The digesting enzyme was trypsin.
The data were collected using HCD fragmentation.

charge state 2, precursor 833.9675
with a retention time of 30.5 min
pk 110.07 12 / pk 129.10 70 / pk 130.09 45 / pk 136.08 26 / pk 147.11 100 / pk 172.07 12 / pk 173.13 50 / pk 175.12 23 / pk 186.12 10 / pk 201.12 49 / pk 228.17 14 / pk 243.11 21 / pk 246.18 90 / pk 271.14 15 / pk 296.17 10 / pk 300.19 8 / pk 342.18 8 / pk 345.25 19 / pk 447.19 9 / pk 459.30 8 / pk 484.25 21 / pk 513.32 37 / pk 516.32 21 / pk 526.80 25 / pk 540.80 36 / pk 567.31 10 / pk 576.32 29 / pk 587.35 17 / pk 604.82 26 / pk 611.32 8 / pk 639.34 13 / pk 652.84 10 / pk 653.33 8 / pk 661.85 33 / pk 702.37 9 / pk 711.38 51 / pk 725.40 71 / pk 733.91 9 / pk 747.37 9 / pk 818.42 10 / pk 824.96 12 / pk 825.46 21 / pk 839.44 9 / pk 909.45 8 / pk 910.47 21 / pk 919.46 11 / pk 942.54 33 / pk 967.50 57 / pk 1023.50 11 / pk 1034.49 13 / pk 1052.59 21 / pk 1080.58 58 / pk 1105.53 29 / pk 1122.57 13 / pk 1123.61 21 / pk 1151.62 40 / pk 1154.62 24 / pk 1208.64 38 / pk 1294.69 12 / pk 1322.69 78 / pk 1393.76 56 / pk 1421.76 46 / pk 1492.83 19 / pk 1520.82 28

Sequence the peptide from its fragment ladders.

The precursor at m/z 833.9675 with charge 2+ has a neutral mass of 1665.920 Da.

The y series goes from the C-terminus, and its starting value is water plus a proton (19.018):
y1 147.11: +128.09 = K
y2 246.18: +99.07 = V
y3 345.25: +99.07 = V
y4 459.30: +114.05 = N
y5 516.32: +57.02 = G
y6 587.35: +71.03 = A
y? 942.54: +355.19 = an unread stretch
y? 1154.62: +212.08 = maybe D + P; order not shown
Last y ion to MH+: 512.31 = an unread stretch

Take a proton (1.007) as the start and read the b series from the N-terminus:
b2 201.12: +200.11 = maybe L/I + S, or T + V; order not shown
b3 300.19: +99.07 = V
b5 513.32: +213.13 = maybe G + R, or N + V; order not shown
b7 725.40: +212.08 = maybe D + P; order not shown
b? 839.44: +114.04 = possibly N, or G + G
b? 910.47: +71.03 = A
b? 967.50: +57.03 = G
b? 1080.58: +113.08 = L/I
b? 1151.62: +71.04 = A
b? 1208.64: +57.02 = G
b? 1322.69: +114.05 = N
b? 1421.76: +99.07 = V
b? 1520.82: +99.06 = V
Whole peptide (MH+, less water) minus the last b ion: 128.10 = K

That gives [200.11]V[213.13][212.08][114.04]AGLAGNVVK; these steps do not settle the rest. Read L as L or I.

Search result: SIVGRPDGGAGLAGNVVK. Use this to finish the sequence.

SI weighs 200.116, for the gap of 200.11.
GR weighs 213.123, for the gap of 213.13.
PD weighs 212.080, for the gap of 212.08.
GG weighs 114.043, for the gap of 114.04.
Whole peptide: calculated 1665.916 Da, measured 1665.920.

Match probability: 99%
Peak identities: 147.11 -> y1, 246.18 -> y2, 345.25 -> y3, 459.30 -> y4, 516.32 -> y5, 587.35 -> y6, 942.54 -> y11, 1154.62 -> y13, 733.91 -> y16^2, 201.12 -> b2, 300.19 -> b3, 513.32 -> b5, 725.40 -> b7, 839.44 -> b9, 910.47 -> b10, 967.50 -> b11, 484.25 -> b11^2, 1080.58 -> b12, 540.80 -> b12^2, 1151.62 -> b13, 576.32 -> b13^2, 1208.64 -> b14, 604.82 -> b14^2, 1322.69 -> b15, 661.85 -> b15^2, 1421.76 -> b16, 711.38 -> b16^2, 1520.82 -> b17, 129.10 -> y1-18, 130.09 -> y1-17, 228.17 -> y2-18, 567.31 -> b13-18^2, 652.84 -> b15-18^2, 653.33 -> b15-17^2, 702.37 -> b16-18^2, 173.13 -> a2, 1052.59 -> a12, 1294.69 -> a15, 1393.76 -> a16, 1492.83 -> a17, 824.96 -> parent-18^2, 825.46 -> parent-17^2, 172.07 -> GN internal, 243.11 -> AGN internal, 271.14 -> GNV internal, 342.18 -> AGNV internal